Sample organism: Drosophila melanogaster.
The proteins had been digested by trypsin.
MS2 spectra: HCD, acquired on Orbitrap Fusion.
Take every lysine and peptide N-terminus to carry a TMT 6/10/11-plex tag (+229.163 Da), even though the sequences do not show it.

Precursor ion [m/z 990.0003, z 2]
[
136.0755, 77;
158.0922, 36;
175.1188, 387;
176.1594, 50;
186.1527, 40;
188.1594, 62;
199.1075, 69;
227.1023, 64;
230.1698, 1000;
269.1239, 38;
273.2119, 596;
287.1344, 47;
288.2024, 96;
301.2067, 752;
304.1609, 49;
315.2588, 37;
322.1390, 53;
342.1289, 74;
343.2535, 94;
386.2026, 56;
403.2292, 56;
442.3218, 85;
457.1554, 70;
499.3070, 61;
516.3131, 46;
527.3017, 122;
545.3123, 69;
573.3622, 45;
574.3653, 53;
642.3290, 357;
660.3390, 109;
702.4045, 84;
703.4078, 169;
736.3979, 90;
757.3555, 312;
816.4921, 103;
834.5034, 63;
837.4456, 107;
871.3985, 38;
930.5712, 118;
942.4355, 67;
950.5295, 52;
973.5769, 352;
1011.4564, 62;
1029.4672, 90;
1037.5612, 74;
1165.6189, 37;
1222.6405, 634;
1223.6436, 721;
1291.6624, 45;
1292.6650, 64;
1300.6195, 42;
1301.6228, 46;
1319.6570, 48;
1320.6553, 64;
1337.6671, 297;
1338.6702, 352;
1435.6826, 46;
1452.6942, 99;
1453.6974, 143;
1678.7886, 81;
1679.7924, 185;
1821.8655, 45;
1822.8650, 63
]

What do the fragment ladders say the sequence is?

With m/z 990.0003 and charge 2+, the precursor has a neutral mass of 1977.986 Da.

For the y series, read from the C-terminus and start from water plus a proton (19.018):
y1 175.1188: +156.1010 = R
y2 304.1609: +129.0421 = E
y3 403.2292: +99.0683 = V
y4 516.3131: +113.0839 = L/I
y6 736.3979: +220.0848 = a gap (could be G + Y, in either order)
y7 837.4456: +101.0477 = T
y8 950.5295: +113.0839 = L/I
y9 1037.5612: +87.0317 = S
y? 1165.6189: +128.0577 = a gap (could be Q, or A + G, in either order)
y? 1222.6405: +57.0216 = G
y? 1337.6671: +115.0266 = D
y? 1452.6942: +115.0271 = D
y? 1678.7886: +226.0944 = a gap (could be E + P, in either order)
Last y ion to whole peptide (MH+): 300.20 = A with the terminal +229.16

b ions in order from the N-terminus, measured from a proton (1.007):
b1 301.2067: +300.1994 = A with the terminal +229.16
b3 527.3017: +226.0950 = a gap (could be E + P, in either order)
b4 642.3290: +115.0273 = D
b5 757.3555: +115.0265 = D
b? 871.3985: +114.0430 = maybe N, or G + G
b? 942.4355: +71.0370 = A
b? 1029.4672: +87.0317 = S
b? 1300.6195: +271.1523 = a gap of unknown composition

Joining the ladders at b 871.3985 and y 1165.6189: 57.02 = G
Joining the ladders at b 1300.6195 and y 736.3979: 57.02 = G
Joining the ladders at b 1300.6195 and y 516.3131: 163.07 = Y

Together the steps give A<gap 226.0950>DDGGASLTGYLVER, with each open stretch written as its mass. Any L could be I.

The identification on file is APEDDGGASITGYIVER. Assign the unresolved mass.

226.0950: PE, 226.095 by calculation
Peptide mass: 1977.985 Da (calculated).

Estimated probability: 0.99
Peak labels:
175.1188: y_1
304.1609: y_2
403.2292: y_3
516.3131: y_4
736.3979: y_6
837.4456: y_7
950.5295: y_8
1037.5612: y_9
1165.6189: y_11
1222.6405: y_12
1337.6671: y_13
1452.6942: y_14
1678.7886: y_16
301.2067: b_1
527.3017: b_3
642.3290: b_4
757.3555: b_5
871.3985: b_7
942.4355: b_8
1029.4672: b_9
1300.6195: b_12
158.0922: y_1-NH3
287.1344: y_2-NH3
386.2026: y_3-NH3
1319.6570: y_13-H2O
1011.4564: b_9-H2O
273.2119: a_1
499.3070: a_3
199.1075: int PE-CO
227.1023: int PE
322.1390: int TGY
342.1289: int PED
457.1554: int PEDD
136.0755: imm(Y)
230.1698: whole tag
1223.6436: y_12 13C
1301.6228: b_12 13C
1320.6553: y_13-H2O 13C
1338.6702: y_13 13C
1453.6974: y_14 13C